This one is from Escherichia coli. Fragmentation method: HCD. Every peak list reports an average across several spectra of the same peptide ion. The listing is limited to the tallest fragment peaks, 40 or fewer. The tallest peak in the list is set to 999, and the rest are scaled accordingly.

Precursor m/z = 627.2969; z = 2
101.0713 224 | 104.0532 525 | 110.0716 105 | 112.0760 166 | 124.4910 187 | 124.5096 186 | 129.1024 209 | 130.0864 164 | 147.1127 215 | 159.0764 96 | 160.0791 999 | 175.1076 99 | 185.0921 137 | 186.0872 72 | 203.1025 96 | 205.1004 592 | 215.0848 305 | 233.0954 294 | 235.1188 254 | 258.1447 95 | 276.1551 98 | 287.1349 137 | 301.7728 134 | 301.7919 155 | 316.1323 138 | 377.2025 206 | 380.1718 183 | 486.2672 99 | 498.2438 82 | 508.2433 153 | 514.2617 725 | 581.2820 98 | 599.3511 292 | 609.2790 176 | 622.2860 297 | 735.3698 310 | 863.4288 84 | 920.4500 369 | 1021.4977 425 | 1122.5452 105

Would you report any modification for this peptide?
None.

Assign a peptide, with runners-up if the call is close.
1. MTTGQLNMTEK (99%)

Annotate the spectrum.
205.1004 = a2, 104.0532 = imm(M), 1021.4977 = y9, 920.4500 = y8, 735.3698 = y6, 215.0848 = b2-H2O, 622.2860 = y5, 233.0954 = b2, 101.0713 = imm(Q), 147.1127 = y1, 129.1024 = y1-H2O, 377.2025 = y3, 130.0864 = y1-NH3, 508.2433 = y4, 316.1323 = b3-H2O, 287.1349 = internal-TGQ, 185.0921 = internal-TT-H2O, 1122.5452 = y10, 175.1076 = internal-TT-CO, 276.1551 = y2, 203.1025 = internal-TT, 159.0764 = internal-TG, 258.1447 = y2-H2O, 863.4288 = y7, 186.0872 = internal-GQ

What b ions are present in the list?
b2.

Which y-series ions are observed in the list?
y1, y2, y3, y4, y5, y6, y7, y8, y9 and y10.